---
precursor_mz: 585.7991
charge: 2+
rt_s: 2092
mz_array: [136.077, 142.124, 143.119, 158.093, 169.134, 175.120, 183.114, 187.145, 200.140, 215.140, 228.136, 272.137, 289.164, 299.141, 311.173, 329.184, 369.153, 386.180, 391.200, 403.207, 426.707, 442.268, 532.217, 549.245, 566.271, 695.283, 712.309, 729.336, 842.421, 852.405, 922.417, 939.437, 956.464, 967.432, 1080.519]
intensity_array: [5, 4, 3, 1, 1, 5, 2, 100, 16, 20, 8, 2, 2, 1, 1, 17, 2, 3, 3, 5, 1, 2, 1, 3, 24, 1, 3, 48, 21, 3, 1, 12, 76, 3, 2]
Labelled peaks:
y1 +R	175.120
y2 +N	289.164
y3 +N	403.207
y4 +Y	566.271
y5 +Y	729.336
y6 +L	842.421
y7 +N	956.464
b2 +TI	215.140
b3 +N	329.184
b4 +L	442.268
y1-NH3	158.093
y2-NH3	272.137
y3-NH3	386.180
y4-NH3	549.245
y5-NH3	712.309
y7-NH3	939.437
b3-H2O	311.173
a2	187.145
internal IN-CO	200.140
internal IN	228.136
internal NLY	391.200
Y immonium	136.077
Best candidate: TINLYYNNR (almost certain, 99%)
Theoretical neutral mass: 1169.5829 Da
Error: +0.6 ppm
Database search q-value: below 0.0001

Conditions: Proteins were cut into peptides with trypsin. Spectra were recorded on Orbitrap Exploris 480 using HCD fragmentation.